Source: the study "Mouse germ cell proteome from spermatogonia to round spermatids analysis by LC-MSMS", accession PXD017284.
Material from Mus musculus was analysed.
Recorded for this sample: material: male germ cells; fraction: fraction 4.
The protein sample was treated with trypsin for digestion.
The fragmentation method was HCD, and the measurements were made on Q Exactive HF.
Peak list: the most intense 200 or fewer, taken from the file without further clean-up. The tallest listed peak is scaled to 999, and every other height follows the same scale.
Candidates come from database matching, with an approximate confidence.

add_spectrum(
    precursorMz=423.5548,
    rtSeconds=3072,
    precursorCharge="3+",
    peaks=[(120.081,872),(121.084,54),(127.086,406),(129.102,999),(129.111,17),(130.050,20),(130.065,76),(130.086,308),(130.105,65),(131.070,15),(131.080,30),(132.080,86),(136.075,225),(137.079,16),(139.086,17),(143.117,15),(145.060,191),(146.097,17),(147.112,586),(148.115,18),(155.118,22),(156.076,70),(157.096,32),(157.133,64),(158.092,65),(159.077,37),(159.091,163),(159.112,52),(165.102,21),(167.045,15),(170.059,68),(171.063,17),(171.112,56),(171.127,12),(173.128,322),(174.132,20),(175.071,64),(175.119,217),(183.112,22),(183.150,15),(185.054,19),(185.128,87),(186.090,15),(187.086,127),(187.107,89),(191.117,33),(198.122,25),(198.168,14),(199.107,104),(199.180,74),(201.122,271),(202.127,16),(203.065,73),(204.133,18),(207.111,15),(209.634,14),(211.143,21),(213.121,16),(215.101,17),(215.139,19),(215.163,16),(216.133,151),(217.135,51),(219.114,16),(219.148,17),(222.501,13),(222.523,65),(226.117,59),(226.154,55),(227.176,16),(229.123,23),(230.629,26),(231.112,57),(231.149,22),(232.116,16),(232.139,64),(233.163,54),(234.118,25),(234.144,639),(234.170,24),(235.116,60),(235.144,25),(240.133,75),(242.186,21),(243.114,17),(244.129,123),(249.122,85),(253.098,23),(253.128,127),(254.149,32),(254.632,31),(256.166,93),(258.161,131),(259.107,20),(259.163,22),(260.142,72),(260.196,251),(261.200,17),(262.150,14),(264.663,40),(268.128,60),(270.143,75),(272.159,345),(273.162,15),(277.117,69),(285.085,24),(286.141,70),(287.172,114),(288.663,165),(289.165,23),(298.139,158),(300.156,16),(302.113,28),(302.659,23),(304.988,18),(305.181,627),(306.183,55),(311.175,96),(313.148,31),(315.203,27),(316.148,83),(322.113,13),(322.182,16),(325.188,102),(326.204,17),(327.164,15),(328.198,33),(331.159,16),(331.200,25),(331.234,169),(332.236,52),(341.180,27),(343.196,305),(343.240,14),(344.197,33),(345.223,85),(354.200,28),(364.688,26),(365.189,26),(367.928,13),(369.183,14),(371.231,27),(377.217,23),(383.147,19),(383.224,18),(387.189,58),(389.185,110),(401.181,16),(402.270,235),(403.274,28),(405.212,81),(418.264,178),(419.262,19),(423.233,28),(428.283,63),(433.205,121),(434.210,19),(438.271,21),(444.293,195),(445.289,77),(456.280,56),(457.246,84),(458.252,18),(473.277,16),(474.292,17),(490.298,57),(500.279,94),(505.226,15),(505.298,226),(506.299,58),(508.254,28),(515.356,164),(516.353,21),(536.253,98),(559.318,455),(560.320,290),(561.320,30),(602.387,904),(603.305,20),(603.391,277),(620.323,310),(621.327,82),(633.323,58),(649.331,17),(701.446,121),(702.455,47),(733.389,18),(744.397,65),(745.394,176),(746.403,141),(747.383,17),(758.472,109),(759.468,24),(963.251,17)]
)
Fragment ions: 147.112 (y1 +K), 234.144 (y2 +S), 305.181 (y3 +A), 418.264 (y4 +L), 209.634 (y4^2+), 505.298 (y5 +S), 620.323 (y6 +D), 260.142 (b2 +MK), 389.185 (b3 +E), 536.253 (b4 +F), 649.331 (b5 +L), 129.102 (y1-H2O), 130.086 (y1-NH3), 216.133 (y2-H2O), 287.172 (y3-H2O), 201.122 (y4-NH3^2+), 243.114 (b2-NH3), 186.090 (b3-H2O^2+), 508.254 (a4), 254.149 (int(SLA-H2O)), 272.159 (int(SLA)), 298.139 (int(LDS-H2O)), 316.148 (int(LDS)), 387.189 (int(DSLA)), 405.212 (int(KEF)), 505.226 (int(EFLD)), 120.081 (imm. F), 121.084 (imm. F isotope), 148.115 (y1 isotope), 217.135 (y2-H2O isotope), 273.162 (int(SLA) isotope), 306.183 (y3 isotope), 506.299 (y5 isotope), 621.327 (y6 isotope)
Peptide call: MKEFLDSLASK (high)
Modifications: none; Calculated mass: 1267.6482 Da; Error: -4.4 ppm; Explained intensity: 38%; From protein: Transcriptional regulator QRICH1 (Qrich1, Q3UA37)